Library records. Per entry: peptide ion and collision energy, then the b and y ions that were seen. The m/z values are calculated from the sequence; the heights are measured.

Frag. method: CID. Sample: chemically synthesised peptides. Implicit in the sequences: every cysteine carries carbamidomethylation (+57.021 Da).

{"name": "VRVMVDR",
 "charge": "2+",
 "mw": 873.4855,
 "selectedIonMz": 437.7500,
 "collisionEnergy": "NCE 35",
 "mz_values": [175.12, 256.18, 260.63, 290.15, 293.18, 310.17, 350.69, 355.25, 388.22, 389.21, 486.29, 520.25, 585.35, 619.32, 700.38],
 "intensity_values": [52, 9, 1, 2, 1, 1, 1, 1, 2, 5, 6, 9, 12, 35, 100],
 "assignment": ["y1", "b2", "y4++", "y2", "b5++", "y5++", "b6++", "b3", "y6++", "y3", "b4", "y4", "b5", "y5", "b6"]}

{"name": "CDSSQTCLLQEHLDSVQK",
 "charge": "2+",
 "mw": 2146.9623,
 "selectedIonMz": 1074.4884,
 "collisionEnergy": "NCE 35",
 "mz_values": [363.10, 374.24, 450.13, 461.27, 542.28, 576.30, 578.19, 655.36, 679.24, 689.38, 730.30, 785.90, 786.84, 826.44, 839.27, 844.36, 849.93, 887.87, 893.44, 936.96, 937.41, 952.35, 955.48, 994.47, 1083.54, 1193.49, 1196.63, 1309.71, 1322.54, 1459.59, 1469.74, 1570.79, 1572.68, 1687.71, 1698.85, 1774.74, 1785.88, 1872.91, 1873.81],
 "intensity_values": [1, 2, 3, 25, 1, 17, 4, 1, 4, 18, 1, 5, 9, 34, 3, 5, 4, 1, 12, 100, 100, 6, 28, 6, 12, 2, 39, 19, 6, 9, 16, 11, 12, 17, 1, 2, 3, 1, 4],
 "assignment": ["b3", "y3", "b4", "y4", "y9++", "y5", "b5", "y11++", "b6", "y6", "b12++", "y13++", "b13++", "y7", "b7", "b14++", "y14++", "b15++", "y15++", "y16++", "b16++", "b8", "y8", "y17++", "y9", "b10", "y10", "y11", "b11", "b12", "y12", "y13", "b13", "b14", "y14", "b15", "y15", "y16", "b16"]}

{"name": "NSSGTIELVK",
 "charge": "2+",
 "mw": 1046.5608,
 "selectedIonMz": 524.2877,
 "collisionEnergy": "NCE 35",
 "mz_values": [147.11, 202.08, 246.18, 289.11, 346.14, 359.27, 423.75, 447.18, 467.27, 488.31, 560.27, 601.39, 689.31, 702.44, 759.46, 802.39, 846.49, 901.46, 933.53],
 "intensity_values": [1, 35, 3, 6, 1, 5, 1, 4, 13, 13, 3, 14, 2, 11, 59, 3, 100, 12, 4],
 "assignment": ["y1", "b2", "y2", "b3", "b4", "y3", "y8++", "b5", "y9++", "y4", "b6", "y5", "b7", "y6", "y7", "b8", "y8", "b9", "y9"]}

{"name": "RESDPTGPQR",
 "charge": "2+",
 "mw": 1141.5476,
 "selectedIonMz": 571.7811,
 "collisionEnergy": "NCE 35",
 "mz_values": [175.12, 286.15, 303.18, 328.18, 343.66, 372.17, 373.18, 400.23, 429.21, 457.25, 484.73, 488.21, 493.73, 558.30, 585.26, 655.35, 686.31, 743.33, 770.38, 840.38, 968.44, 986.45],
 "intensity_values": [1, 1, 1, 1, 1, 6, 3, 3, 1, 8, 11, 92, 10, 2, 4, 100, 9, 4, 2, 1, 3, 3],
 "assignment": ["y1", "b2", "y2", "y6++", "b6++", "b7++", "b3", "y3", "y8++", "y4", "b9++", "b4", "y9++", "y5", "b5", "y6", "b6", "b7", "y7", "b8", "b9", "y9"]}

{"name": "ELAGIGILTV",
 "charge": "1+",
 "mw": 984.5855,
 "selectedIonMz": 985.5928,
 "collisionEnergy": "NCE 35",
 "mz_values": [314.17, 332.22, 371.19, 445.30, 484.28, 502.32, 541.30, 615.41, 654.38, 672.43, 743.47, 767.47, 856.55, 868.51],
 "intensity_values": [2, 1, 2, 1, 20, 7, 21, 7, 90, 23, 19, 100, 1, 76],
 "assignment": ["b3", "y3", "b4", "y4", "b5", "y5", "b6", "y6", "b7", "y7", "y8", "b8", "y9", "b9"]}